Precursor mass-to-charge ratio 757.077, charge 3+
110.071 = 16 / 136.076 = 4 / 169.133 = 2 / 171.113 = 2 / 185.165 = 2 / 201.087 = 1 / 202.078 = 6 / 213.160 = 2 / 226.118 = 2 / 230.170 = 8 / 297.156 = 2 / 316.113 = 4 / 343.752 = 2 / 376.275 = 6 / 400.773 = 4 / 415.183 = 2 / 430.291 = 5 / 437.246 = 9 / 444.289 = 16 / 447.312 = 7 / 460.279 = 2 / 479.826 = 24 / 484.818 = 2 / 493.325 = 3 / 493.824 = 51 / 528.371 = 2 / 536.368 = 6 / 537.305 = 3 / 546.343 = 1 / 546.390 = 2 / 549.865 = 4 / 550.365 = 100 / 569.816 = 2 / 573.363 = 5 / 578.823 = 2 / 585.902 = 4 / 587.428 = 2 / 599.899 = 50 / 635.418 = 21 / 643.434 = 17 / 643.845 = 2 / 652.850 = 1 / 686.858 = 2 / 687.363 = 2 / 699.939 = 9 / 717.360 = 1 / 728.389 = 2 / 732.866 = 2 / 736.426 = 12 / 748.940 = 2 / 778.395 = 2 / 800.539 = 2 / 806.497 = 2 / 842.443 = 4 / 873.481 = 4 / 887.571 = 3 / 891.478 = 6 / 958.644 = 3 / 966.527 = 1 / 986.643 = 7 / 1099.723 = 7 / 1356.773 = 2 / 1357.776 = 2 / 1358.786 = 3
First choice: [TMT6plex]-MVIYHLSTEC[Carbamidomethyl]YPVAK[TMT6plex]
Estimated confidence: high
Mods: a TMT 6/10/11-plex tag on the N-terminus, carbamidomethylation on C10 and a TMT 6/10/11-plex tag on K15
Formula: C98[13C]8H167N21[15N]2O27S2
Intensity explained: 20%
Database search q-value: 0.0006
From protein: Glycogen synthase (glgA, A0A411DKZ4)
Neutral mass: 2268.209 Da
Fragment ions: {"imm. H": 110.071, "imm. Y": 136.076, "whole tag": 230.170, "y1+": 376.275, "b5++": 437.246, "y2+": 447.312, "b2+": 460.279, "y3-H2O+": 528.371, "b7++": 537.305, "b3+": 573.363, "b8-H2O++": 578.823, "y4+": 643.434, "b4+": 736.426, "y5+": 806.497, "b5+": 873.481, "y6+": 966.527}

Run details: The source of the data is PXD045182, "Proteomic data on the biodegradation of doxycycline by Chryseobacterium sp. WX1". Organism of origin: Chryseobacterium sp. P567. Conditions of this sample: strain: WX1; material: cells; time: 24 h; medium: doxycycline degradation medium. Proteins were digested with trypsin. Peptides were fragmented with HCD and the spectra were recorded on Orbitrap Exploris 480.